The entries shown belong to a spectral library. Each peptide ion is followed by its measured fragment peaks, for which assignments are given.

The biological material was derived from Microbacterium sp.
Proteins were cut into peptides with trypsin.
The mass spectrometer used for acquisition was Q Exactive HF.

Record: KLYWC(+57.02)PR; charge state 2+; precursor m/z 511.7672
72.08 ... 29
74.06 ... 17
84.05 ... 8
84.08 ... 100 (immonium K-17)
86.10 ... 56 (immonium L/I)
101.07 ... 9
101.11 ... 5 (a1)
102.06 ... 5
104.05 ... 16
110.07 ... 9
129.10 ... 88
136.08 ... 18 (immonium Y)
140.04 ... 16
159.09 ... 7 (immonium W)
175.12 ... 26 (y1)
185.09 ... 5
185.17 ... 28
197.17 ... 9
201.12 ... 5
203.10 ... 6
212.98 ... 8
242.19 ... 5 (b2)
255.15 ... 8 (y2-17)
272.17 ... 18 (y2)
302.49 ... 6
303.18 ... 5
440.26 ... 34
553.35 ... 6
618.28 ... 22 (y4)
781.35 ... 44 (y5)
810.45 ... 22
894.43 ... 22 (y6)
Match confidence: firm